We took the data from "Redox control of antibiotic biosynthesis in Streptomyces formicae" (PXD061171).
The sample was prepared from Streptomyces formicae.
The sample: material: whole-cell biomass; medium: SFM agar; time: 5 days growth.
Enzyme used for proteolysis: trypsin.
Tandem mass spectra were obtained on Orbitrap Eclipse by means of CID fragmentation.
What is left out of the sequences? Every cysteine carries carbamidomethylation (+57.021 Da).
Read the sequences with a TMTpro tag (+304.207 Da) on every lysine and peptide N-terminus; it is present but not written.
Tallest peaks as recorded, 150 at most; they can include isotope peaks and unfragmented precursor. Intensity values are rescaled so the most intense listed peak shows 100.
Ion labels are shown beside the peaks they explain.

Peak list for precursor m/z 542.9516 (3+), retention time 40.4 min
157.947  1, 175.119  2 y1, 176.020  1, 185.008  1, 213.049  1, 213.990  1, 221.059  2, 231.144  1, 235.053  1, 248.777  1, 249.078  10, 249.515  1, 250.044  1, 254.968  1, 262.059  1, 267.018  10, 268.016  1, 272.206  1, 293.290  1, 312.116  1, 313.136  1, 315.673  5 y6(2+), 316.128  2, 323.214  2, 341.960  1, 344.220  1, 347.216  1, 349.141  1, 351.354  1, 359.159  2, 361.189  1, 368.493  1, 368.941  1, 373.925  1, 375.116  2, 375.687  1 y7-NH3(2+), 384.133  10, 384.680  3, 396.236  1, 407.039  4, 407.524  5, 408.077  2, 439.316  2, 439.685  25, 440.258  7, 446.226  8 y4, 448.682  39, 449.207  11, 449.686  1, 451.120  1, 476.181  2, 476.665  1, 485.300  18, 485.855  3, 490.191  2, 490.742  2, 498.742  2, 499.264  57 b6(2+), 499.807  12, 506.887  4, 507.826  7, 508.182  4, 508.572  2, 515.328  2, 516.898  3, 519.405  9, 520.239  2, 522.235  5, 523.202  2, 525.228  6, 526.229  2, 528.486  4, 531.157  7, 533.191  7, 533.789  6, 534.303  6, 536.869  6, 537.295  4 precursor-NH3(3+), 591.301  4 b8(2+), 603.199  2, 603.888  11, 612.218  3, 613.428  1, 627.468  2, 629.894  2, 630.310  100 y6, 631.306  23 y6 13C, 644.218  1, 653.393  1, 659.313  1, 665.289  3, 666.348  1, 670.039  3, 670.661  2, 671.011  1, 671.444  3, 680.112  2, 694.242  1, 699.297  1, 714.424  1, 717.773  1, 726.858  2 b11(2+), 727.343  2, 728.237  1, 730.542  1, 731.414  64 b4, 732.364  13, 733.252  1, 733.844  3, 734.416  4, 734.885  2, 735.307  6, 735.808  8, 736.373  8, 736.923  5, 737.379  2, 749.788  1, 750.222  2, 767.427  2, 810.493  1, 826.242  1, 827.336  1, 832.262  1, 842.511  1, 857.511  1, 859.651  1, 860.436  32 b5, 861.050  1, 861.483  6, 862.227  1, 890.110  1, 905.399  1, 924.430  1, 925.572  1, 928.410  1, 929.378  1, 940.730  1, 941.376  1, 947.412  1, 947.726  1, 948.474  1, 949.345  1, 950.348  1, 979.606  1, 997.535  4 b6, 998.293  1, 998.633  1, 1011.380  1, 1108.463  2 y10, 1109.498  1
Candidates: {"TLPDEHPSPSSR": "95%"}
Mods: only the fixed ones | Formula: C63[13C]7H112N18[15N]2O24 | Monoisotopic mass: 1625.8334 Da | Error: -0.3 ppm | Observed mass: 1625.833 Da | Order taken from the database: T1-L2, P3-D4, P7-S8, P9-S11